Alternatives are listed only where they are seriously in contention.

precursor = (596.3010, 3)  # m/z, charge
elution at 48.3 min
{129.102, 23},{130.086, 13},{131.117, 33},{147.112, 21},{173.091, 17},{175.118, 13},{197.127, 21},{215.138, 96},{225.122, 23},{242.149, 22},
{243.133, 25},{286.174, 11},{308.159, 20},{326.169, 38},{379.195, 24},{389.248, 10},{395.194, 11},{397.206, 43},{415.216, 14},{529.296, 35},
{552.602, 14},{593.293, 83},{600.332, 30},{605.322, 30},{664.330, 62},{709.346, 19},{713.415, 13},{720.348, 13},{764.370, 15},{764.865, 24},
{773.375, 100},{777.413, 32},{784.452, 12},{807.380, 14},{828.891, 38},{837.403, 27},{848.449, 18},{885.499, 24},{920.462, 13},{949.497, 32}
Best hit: LQQERPDLSDSELTR 99%
Elemental formula: C73H123N23O29 | Mass error: -2.5 ppm | Intensity explained: 35% | Cleavages seen: 9 of 14 | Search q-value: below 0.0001 | Organism: Sparus aurata | Precursor neutral mass: 1785.881 Da | Order taken from the database: E4-D7, S11-E12, L13-T14
Annotation:
y1: 175.118
b2-NH3: 225.122
b2: 242.149
internal-PDL: 326.169
y3: 389.248
y5: 605.322
y12++: 709.346
y6: 720.348
y13-H2O++: 764.370
y13-NH3++: 764.865
y13++: 773.375
y7: 807.380
y14-NH3++: 828.891
y14++: 837.403
y8: 920.462
Probably co-isolated: EITALAPTTM[Oxidation]K, charge 2, m/z 596.32; its peaks: y1 147.112, b2 243.133, y3 395.194, b4 415.216, y5 593.293, y6 664.330, y7 777.413, y8 848.449, y9 949.497

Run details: Source species: Sparus aurata. Conditions of this sample: material: skin mucus; treatment: hypoxia. For digestion, trypsin was used. The experiment used Q Exactive as its mass spectrometer.